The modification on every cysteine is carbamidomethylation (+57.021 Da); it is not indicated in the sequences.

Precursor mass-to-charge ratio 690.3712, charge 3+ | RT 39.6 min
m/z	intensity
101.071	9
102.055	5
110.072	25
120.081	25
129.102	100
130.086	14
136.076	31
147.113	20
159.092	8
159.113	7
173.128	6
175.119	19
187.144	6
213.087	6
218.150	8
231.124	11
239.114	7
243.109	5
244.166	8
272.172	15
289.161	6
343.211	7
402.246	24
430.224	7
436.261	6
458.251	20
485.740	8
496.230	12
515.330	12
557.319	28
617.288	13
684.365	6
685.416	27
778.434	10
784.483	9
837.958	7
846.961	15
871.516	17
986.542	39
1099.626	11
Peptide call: [Formyl]-GYKHTLNQIDSVKVWPR
Probability: 75%
Competing matches: nothing close
Neutral mass: 2068.092 Da
Peak labels:
- 101.07: imm Q
- 110.07: imm H
- 136.08: imm Y
- 159.09: imm W
- 175.12: y1
- 239.11: internal HT
- 243.11: internal NQ
- 272.17: y2
- 343.21: y5++
- 436.26: y7++
- 458.25: y3
- 485.74: b8++
- 496.23: b4-H2O
- 557.32: y4
- 684.37: p-H2O+++
- 685.42: y5
- 778.43: y13++
- 784.48: y6
- 837.96: y14-H2O++
- 846.96: y14++
- 871.52: y7
- 986.54: y8
- 1099.63: y9

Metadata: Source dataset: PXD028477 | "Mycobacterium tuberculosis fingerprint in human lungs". Species listed for the study: Homo sapiens and Mycobacterium tuberculosis H37Rv. The proteins were cleaved with trypsin. The mass spectrometer was Q Exactive HF-X.